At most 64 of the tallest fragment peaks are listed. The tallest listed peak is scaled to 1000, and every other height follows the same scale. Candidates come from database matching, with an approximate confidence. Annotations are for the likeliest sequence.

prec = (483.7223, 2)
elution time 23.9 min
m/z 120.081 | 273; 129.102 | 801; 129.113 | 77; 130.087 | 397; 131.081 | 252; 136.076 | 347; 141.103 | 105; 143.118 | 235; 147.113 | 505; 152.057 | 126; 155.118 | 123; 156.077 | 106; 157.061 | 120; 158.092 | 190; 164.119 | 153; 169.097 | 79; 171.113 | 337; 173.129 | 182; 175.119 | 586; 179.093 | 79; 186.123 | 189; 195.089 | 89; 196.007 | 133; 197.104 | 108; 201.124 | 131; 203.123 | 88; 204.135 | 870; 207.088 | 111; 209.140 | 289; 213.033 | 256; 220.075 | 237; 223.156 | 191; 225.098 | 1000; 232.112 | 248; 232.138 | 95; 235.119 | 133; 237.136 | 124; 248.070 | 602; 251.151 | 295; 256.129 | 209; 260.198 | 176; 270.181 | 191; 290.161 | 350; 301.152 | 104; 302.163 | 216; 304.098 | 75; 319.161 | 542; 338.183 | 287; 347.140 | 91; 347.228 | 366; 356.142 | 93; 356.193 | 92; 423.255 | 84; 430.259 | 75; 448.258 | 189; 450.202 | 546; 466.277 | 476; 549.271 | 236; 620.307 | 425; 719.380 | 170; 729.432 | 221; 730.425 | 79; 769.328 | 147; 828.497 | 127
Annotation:
147.113: y1
204.135: y2
319.161: y3
450.202: y4
549.271: y5
620.307: y6
719.380: y7
248.070: b2
347.140: b3
129.102: y1-H2O
130.087: y1-NH3
186.123: y2-H2O
301.152: y3-H2O
220.075: a2
270.181: int VAV
304.098: int MDG
Best match: SC[Carbamidomethyl]VAVMDGK [99%]
Calculated mass: 965.4310 Da | Matched intensity: 38% | Protein match: Chaperone protein DnaK (dnaK, B4F2V5) | Location: 14-22 | Order not fixed by the main ion series: S1-C2

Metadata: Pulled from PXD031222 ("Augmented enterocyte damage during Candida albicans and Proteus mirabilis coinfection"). The study's record names Candida albicans and Proteus mirabilis HI4320. The study asks why coinfection of enterocytes with Candida albicans and Proteus mirabilis causes more host cell damage than either microbe alone. For proteomics, P. mirabilis was grown in plain cell culture medium (KBM) or in Candida-conditioned KBM (CCM) for 5 h. Bacterial pellets (proteome) and supernatants (secretome) were analysed to compare hemolysin HpmA abundance. Protein digestion was performed with trypsin. MS/MS acquired on Q Exactive HF.